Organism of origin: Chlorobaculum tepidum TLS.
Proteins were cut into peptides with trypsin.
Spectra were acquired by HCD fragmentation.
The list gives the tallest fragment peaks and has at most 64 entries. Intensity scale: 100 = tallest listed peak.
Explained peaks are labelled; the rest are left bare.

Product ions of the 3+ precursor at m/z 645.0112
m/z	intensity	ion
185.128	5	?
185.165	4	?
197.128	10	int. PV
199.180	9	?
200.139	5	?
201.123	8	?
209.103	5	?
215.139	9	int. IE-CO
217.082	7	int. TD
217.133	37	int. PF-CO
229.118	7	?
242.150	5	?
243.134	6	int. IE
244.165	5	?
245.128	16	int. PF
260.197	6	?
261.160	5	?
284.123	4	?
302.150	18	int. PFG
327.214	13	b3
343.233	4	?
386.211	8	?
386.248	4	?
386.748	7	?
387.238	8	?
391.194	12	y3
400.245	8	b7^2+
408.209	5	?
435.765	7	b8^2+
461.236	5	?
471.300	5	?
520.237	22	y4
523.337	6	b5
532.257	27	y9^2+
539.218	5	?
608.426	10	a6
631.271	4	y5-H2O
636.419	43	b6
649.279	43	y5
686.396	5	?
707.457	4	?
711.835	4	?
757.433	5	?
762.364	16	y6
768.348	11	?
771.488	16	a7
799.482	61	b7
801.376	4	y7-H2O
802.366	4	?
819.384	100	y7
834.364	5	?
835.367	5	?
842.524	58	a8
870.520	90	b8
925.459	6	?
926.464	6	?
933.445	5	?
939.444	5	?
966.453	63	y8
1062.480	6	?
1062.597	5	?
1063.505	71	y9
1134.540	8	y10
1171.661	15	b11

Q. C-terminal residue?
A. It is arginine (R).

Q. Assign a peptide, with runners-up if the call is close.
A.
  LGRPVLYAPFGIEETDR [high, 99%]

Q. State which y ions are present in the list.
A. y3, y4, y5, y6, y7, y8, y9 and y10.

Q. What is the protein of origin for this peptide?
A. Chlorophyllide reductase subunit Z (bchZ, Q8KAN1), residues 224 to 240.

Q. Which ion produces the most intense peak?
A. Assignment for m/z 819.384: y7, i.e. the last 7 residues (GIEETDR), charge 1+.